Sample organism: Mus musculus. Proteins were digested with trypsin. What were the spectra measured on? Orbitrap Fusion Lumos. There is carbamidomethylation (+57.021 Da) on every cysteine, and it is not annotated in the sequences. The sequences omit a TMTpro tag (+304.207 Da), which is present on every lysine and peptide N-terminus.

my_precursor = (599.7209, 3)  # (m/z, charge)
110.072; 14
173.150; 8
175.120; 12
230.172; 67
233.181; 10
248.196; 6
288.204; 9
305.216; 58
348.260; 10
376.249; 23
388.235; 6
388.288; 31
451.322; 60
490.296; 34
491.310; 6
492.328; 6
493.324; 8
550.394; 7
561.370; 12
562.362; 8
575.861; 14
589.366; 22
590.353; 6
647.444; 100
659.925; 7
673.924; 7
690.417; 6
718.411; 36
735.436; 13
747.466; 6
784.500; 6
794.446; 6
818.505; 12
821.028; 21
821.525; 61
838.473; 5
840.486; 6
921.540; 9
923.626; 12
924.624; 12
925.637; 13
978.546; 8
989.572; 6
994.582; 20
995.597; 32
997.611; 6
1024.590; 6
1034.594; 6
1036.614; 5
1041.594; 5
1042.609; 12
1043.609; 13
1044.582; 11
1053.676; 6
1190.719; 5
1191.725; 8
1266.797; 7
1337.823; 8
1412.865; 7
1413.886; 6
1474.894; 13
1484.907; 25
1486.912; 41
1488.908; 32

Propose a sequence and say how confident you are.
* ANVEKPVK 0.99

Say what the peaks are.
mz,ion
305.22,intact tag
348.26,a1
376.25,b1
451.32,y1
490.30,b2
550.39,y2
561.37,a3
575.86,b5²⁺
589.37,b3
647.44,y3
673.92,b7²⁺
690.42,a4
718.41,b4

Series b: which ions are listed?
b1, b2, b3, b4, b5 and b7.

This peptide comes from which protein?
Golgi reassembly-stacking protein 1 (Gorasp1, Q91X51), residues 60 to 67; the same sequence is also encoded elsewhere (other genes: 1).

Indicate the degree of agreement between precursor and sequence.
The expected m/z is 599.7187, making the error +3.7 ppm.

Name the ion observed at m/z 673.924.
What appears at m/z 673.924 is b7²⁺, namely the first 7 residues (ANVEKPV), charge 2+.